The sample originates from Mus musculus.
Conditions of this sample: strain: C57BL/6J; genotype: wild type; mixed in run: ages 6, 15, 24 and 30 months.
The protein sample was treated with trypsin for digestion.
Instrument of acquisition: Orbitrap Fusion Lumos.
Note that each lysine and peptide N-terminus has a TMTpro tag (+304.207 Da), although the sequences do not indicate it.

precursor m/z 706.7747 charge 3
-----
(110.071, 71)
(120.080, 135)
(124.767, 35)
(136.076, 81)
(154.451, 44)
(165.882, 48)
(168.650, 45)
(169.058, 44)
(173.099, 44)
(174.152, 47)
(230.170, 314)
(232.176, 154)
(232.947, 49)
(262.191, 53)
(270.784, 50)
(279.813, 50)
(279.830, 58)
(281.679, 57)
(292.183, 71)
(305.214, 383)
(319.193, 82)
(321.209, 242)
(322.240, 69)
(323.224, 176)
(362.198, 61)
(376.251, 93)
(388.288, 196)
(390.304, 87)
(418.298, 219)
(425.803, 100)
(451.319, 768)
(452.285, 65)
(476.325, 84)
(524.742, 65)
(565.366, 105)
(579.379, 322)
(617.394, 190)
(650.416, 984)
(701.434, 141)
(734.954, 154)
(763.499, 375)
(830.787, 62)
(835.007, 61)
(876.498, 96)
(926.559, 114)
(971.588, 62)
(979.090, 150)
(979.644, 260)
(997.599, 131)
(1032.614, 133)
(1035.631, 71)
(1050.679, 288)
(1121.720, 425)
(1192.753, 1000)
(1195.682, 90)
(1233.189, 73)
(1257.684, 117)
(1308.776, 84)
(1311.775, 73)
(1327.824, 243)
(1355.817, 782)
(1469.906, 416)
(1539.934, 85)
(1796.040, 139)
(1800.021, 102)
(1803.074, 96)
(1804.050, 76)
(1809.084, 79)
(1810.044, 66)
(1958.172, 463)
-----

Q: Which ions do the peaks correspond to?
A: 451.319 is y1; 579.379 is y2; 650.416 is y3; 763.499 is y4; 926.559 is y5; 997.599 is y6; 418.298 is b1; 425.803 is b2++; 979.644 is b3; 1050.679 is b4; 1121.720 is b5; 1192.753 is b6; 1355.817 is b7; 734.954 is b8++; 1539.934 is b9; 281.679 is y2-NH3++; 390.304 is a1; 1327.824 is a7; 136.076 is imm. Y; 305.214 is cleaved tag

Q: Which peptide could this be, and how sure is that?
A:
#1 IKEAAAYIAQK | 0.99

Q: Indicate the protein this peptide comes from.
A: Myomesin-1 (Myom1, Q62234), residues 170 to 180.

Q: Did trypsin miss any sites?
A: Cleavage did not occur after K2; the total is 1.